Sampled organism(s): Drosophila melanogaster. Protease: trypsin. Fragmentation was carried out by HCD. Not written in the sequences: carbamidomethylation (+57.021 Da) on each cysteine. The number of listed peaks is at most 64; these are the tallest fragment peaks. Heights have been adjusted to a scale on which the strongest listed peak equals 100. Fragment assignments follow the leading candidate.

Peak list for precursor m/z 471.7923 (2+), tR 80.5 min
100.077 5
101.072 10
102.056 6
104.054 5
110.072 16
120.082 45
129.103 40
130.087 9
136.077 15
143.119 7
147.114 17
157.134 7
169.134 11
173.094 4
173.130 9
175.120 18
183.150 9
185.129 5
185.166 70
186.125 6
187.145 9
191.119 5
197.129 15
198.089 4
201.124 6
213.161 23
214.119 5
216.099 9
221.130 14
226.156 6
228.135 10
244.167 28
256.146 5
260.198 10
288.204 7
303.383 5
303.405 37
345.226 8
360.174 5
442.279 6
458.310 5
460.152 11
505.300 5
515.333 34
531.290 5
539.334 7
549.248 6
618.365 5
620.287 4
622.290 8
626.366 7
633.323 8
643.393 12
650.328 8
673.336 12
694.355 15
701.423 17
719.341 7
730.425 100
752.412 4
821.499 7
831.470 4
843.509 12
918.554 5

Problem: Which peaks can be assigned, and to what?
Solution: Q immonium at 101.072 | y(1) at 175.120 | a(2) at 185.166 | b(2) at 213.161 | int. GLG at 228.135 | y(2) at 288.204 | y(3) at 345.226 | y(4) at 458.310 | y(5) at 515.333 | y(6)-NH3 at 626.366 | y(6) at 643.393 | y(7) at 730.425 | y(8) at 843.509

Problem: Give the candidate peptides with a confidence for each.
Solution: VLSQGLGLR
Chance of being right: 99%